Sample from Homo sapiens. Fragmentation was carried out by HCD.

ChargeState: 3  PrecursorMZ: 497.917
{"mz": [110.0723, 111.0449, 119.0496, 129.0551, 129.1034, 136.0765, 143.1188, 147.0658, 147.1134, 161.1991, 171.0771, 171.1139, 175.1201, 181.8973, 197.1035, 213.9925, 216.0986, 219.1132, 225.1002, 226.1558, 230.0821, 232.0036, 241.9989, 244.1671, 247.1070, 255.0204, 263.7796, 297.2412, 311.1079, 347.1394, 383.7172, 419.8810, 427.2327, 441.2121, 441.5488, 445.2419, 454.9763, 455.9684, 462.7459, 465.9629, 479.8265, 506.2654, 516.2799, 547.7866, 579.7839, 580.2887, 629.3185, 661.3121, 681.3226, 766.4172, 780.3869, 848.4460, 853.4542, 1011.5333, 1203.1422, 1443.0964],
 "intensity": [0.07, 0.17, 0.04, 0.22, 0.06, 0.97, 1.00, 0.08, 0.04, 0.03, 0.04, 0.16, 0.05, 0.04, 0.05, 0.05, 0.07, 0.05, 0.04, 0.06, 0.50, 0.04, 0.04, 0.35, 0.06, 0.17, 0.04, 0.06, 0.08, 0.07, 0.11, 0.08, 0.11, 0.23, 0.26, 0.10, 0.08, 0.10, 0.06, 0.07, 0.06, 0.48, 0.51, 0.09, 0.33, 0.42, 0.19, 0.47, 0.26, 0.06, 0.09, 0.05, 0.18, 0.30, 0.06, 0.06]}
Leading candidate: GLYM(ox)SASHIASNPK
Chance of being right: 99%
PTMs: oxidation on M4; Formula: C64H102N18O21S; Theoretical neutral mass: 1490.7188 Da; Intensity explained: 71%; Bonds covered: 10 of 13; Order not fixed by the main ion series: G1-L2, H8-I9, S11-N12
Marked peaks: imm. H 110.07; y1-H2O 129.10; imm. Y 136.08; a2 143.12; y1 147.11; b2 171.11; int(SH-CO) 197.10; int(SH) 225.10; y2-H2O 226.16; y2 244.17; int(YM(ox)) 311.11; y7++ 383.72; y8++ 427.23; y12+++ 441.21; y12+++ iso1 441.55; y4 445.24; y9++ 462.75; y10++ 506.27; y5 516.28; y11-CH4SO++ 547.79; y11++ 579.78; y11++ iso1 580.29; y12-CH4SO++ 629.32; y12++ 661.31; y7 766.42; y8 853.45; y10 1011.53